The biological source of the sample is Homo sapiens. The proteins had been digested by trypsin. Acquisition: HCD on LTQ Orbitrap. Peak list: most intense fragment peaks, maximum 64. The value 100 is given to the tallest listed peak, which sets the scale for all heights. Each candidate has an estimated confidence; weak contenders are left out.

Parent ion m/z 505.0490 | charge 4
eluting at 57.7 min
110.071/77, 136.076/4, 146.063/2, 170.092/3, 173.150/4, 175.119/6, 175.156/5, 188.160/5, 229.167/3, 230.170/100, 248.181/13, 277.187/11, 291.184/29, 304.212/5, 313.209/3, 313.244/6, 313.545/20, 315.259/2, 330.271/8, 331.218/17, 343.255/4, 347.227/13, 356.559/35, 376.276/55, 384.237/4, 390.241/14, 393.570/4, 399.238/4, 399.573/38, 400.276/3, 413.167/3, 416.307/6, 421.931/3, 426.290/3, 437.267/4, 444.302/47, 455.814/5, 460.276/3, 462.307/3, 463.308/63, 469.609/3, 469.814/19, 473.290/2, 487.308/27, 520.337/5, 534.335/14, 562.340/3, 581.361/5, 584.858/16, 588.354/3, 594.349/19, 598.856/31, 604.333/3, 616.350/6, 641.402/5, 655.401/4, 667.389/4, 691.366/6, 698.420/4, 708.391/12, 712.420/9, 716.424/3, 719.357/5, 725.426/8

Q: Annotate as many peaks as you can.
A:
110.071 → H immonium
230.170 → tag ion
291.184 → b3++
313.545 → b4+++
331.218 → b1+
356.559 → b5+++
376.276 → y1+
399.573 → b6+++
416.307 → a2+
426.290 → b2-H2O+
437.267 → b7+++
444.302 → b2+
463.308 → y2+
469.814 → b4++
487.308 → K(+229.16)E internal
534.335 → b5++
581.361 → b3+
594.349 → y3+
598.856 → b6++
616.350 → K(+229.16)EE internal
655.401 → b7++
691.366 → y4-NH3+
708.391 → y4+
712.420 → b8++

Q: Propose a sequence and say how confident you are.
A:
1. (+229.16)-TLHK(+229.16)EELNMSK(+229.16)	very high

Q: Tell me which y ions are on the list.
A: y1, y2, y3 and y4.

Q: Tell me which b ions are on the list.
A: b1, b2, b3, b4, b5, b6, b7 and b8.

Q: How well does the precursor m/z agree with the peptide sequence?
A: Referenced to the computed m/z of 505.0484, the error is +1.1 ppm.